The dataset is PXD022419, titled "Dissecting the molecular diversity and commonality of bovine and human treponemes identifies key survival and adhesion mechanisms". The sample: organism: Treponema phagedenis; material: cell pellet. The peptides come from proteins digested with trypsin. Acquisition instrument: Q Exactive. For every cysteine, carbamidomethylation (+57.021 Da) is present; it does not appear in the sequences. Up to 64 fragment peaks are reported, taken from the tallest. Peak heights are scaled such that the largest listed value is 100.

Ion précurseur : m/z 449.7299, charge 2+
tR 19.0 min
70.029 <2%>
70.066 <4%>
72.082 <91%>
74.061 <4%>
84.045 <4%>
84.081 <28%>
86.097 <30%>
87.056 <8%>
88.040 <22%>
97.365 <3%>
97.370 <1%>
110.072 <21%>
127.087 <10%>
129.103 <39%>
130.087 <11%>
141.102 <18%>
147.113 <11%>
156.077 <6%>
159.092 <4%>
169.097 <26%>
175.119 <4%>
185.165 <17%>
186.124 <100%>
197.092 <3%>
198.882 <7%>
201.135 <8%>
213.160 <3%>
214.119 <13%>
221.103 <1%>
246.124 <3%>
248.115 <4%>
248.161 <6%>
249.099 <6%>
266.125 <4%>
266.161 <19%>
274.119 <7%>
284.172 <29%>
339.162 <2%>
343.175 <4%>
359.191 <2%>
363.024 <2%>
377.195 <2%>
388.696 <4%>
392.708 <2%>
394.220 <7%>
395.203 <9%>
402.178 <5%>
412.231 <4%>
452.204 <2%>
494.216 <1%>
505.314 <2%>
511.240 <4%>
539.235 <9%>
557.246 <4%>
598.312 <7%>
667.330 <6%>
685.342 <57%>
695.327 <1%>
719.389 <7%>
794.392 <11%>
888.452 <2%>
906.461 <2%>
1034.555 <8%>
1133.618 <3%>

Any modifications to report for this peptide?
No, nothing to report.

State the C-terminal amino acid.
Lysine (K).

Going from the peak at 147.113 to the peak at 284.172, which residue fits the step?
A difference of 137.059 is observed; it matches histidine (H), residue mass 137.059.

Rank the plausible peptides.
NVSWQHK
Confidence: very strong

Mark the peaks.
72.082 = imm V | 84.045 = imm Q-NH3 | 84.081 = imm K-NH3 | 87.056 = a(1) | 110.072 = imm H | 129.103 = y(1)-H2O | 130.087 = y(1)-NH3 | 147.113 = y(1) | 159.092 = imm W | 186.124 = a(2) | 197.092 = b(2)-NH3 | 214.119 = b(2) | 246.124 = internal SW-CO | 266.125 = internal QH | 266.161 = y(2)-H2O | 274.119 = internal SW | 284.172 = y(2) | 343.175 = y(5)²⁺ | 392.708 = y(6)²⁺ | 394.220 = y(3)-H2O | 395.203 = y(3)-NH3 | 402.178 = internal SWQ | 412.231 = y(3) | 452.204 = internal WQH | 539.235 = internal SWQH | 598.312 = y(4) | 667.330 = y(5)-H2O | 685.342 = y(5)

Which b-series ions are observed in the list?
b2.

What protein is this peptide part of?
Peptidyl-tRNA hydrolase (pth, A0A0B7GQX5, Treponema phagedenis), residues 35 to 41.

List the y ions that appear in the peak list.
y1, y2, y3, y4, y5 and y6.

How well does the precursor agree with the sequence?
The deviation from the calculated m/z of 449.7301 is -0.5 ppm.